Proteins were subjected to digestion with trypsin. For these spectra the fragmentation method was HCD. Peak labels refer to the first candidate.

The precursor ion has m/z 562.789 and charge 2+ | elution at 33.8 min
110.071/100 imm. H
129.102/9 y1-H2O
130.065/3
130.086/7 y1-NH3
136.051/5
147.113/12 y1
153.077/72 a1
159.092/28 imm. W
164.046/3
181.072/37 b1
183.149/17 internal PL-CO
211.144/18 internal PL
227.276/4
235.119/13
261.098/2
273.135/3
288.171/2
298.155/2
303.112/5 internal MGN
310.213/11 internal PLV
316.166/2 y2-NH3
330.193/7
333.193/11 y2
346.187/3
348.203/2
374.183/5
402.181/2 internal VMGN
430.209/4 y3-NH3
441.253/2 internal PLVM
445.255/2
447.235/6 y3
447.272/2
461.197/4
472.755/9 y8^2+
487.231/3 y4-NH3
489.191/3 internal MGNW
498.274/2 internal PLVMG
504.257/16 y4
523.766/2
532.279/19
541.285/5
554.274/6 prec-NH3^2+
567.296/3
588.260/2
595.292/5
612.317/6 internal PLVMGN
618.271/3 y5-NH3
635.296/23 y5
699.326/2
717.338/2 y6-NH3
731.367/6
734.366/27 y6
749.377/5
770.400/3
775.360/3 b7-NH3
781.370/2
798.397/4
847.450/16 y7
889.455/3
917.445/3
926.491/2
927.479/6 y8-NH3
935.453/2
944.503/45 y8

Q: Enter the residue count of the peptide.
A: Residues: 9.

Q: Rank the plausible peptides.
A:
- [Carbamyl]-HPLVMGNWK 90%

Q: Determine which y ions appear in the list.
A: y1, y2, y3, y4, y5, y6, y7 and y8.